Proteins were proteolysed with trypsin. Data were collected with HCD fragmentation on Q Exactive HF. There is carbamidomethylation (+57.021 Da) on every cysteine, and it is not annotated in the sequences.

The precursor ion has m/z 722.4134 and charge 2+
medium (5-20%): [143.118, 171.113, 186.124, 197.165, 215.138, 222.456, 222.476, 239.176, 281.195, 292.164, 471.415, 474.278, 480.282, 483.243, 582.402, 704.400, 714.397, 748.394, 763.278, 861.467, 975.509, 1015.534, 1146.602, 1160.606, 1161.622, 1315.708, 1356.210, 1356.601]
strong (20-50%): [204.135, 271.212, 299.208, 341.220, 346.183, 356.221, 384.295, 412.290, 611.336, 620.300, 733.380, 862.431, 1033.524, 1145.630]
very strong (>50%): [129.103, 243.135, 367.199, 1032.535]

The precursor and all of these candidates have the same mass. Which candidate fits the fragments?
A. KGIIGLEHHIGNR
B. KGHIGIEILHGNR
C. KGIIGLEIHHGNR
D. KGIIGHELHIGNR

C
For the b and y ions, the match counts are 13 for A, 4 for B, 15 for C and 8 for D.

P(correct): 99%
Marked peaks: internal GI-CO = 143.12 | internal GI = 171.11 | b2 = 186.12 | internal LE-CO = 215.14 | internal LE = 243.14 | a3 = 271.21 | b3-H2O = 281.20 | b3 = 299.21 | internal GIIG = 341.22 | y3 = 346.18 | b7++ = 356.22 | y6++ = 367.20 | a4 = 384.30 | b4 = 412.29 | y4 = 483.24 | b6 = 582.40 | y5 = 620.30 | y6 = 733.38 | y7 = 862.43 | y8 = 975.51 | y9 = 1032.54 | y10 = 1145.63 | y12 = 1315.71